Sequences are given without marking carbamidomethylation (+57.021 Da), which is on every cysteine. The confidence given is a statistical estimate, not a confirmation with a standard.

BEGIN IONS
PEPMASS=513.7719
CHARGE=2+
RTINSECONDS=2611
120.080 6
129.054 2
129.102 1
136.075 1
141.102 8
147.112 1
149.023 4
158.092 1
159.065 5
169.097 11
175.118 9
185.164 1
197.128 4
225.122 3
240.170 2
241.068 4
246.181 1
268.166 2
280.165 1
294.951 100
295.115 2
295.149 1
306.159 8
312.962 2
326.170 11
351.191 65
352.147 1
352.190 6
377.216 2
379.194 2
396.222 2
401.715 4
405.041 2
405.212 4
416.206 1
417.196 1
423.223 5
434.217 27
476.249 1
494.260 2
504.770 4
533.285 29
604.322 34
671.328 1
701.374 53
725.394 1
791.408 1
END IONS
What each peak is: y1+ at 175.118; y2+ at 306.159; y3+ at 434.217; y4+ at 533.285; y5+ at 604.322; y6+ at 701.374; y6++ at 351.191; y7++ at 401.715; b2+ at 225.122; b3+ at 326.170; b4+ at 423.223; b5+ at 494.260; y1-NH3+ at 158.092; y3-H2O+ at 416.206; b4-H2O+ at 405.212; b5-H2O+ at 476.249; a2+ at 197.128; precursor-H2O++ at 504.770; internal-PA-CO at 141.102; internal-PA at 169.097; internal-PAV at 268.166; internal-PAVQ at 396.222
First choice: (-17.03)-QLTPAVQMR
Match probability: 0.99
Chemical formula: C44H75N13O13S; Theoretical neutral mass: 1025.5328 Da; Error: -3.5 ppm; Cleavages seen: 7 of 8; From protein: Mastermind-like protein 2 (MAML2, Q8IZL2); Precursor neutral mass: 1025.529 Da

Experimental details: Sampled organism(s): Homo sapiens. Fragmentation used: HCD.